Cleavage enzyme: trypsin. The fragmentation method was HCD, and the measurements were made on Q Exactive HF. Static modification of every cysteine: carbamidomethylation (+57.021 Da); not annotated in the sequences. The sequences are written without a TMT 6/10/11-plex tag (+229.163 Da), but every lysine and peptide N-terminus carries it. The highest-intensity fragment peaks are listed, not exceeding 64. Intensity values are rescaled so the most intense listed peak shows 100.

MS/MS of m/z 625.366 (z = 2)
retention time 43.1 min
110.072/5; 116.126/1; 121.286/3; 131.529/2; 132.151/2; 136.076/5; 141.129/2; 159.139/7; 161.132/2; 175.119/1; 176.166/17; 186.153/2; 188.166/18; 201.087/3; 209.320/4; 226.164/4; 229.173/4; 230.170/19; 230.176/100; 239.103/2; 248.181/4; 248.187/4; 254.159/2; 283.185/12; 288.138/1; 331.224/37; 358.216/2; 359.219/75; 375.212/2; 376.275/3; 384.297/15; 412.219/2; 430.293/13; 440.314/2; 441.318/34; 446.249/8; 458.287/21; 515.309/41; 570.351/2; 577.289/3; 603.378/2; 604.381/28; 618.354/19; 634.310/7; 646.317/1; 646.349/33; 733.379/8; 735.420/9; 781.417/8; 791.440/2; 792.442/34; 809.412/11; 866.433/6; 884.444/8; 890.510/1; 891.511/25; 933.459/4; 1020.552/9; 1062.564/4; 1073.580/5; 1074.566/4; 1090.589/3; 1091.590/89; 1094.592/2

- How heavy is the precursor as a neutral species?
  1248.717 Da; that is (m/z − 1.00728) times 2.

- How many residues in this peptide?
  Number of residues: 7.

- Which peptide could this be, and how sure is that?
  - EVGMDLK (confidence 90%)

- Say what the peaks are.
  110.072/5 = ?; 116.126/1 = ?; 121.286/3 = ?; 131.529/2 = ?; 132.151/2 = ?; 136.076/5 = ?; 141.129/2 = ?; 159.139/7 = ?; 161.132/2 = ?; 175.119/1 = ?; 176.166/17 = ?; 186.153/2 = ?; 188.166/18 = ?; 201.087/3 = ?; 209.320/4 = ?; 226.164/4 = ?; 229.173/4 = ?; 230.170/19 = intact tag; 230.176/100 = ?; 239.103/2 = ?; 248.181/4 = ?; 248.187/4 = ?; 254.159/2 = ?; 283.185/12 = ?; 288.138/1 = int VGM; 331.224/37 = a1; 358.216/2 = ?; 359.219/75 = b1; 375.212/2 = ?; 376.275/3 = y1; 384.297/15 = ?; 412.219/2 = ?; 430.293/13 = a2; 440.314/2 = ?; 441.318/34 = ?; 446.249/8 = ?; 458.287/21 = b2; 515.309/41 = b3; 570.351/2 = ?; 577.289/3 = ?; 603.378/2 = ?; 604.381/28 = y3; 618.354/19 = ?; 634.310/7 = ?; 646.317/1 = ?; 646.349/33 = b4; 733.379/8 = ?; 735.420/9 = y4; 781.417/8 = ?; 791.440/2 = ?; 792.442/34 = y5; 809.412/11 = ?; 866.433/6 = ?; 884.444/8 = ?; 890.510/1 = ?; 891.511/25 = y6; 933.459/4 = ?; 1020.552/9 = ?; 1062.564/4 = ?; 1073.580/5 = ?; 1074.566/4 = ?; 1090.589/3 = ?; 1091.590/89 = ?; 1094.592/2 = ?

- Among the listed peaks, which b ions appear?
  b1, b2, b3 and b4.

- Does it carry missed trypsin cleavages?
  No missed cleavages.

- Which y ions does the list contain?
  y1, y3, y4, y5 and y6.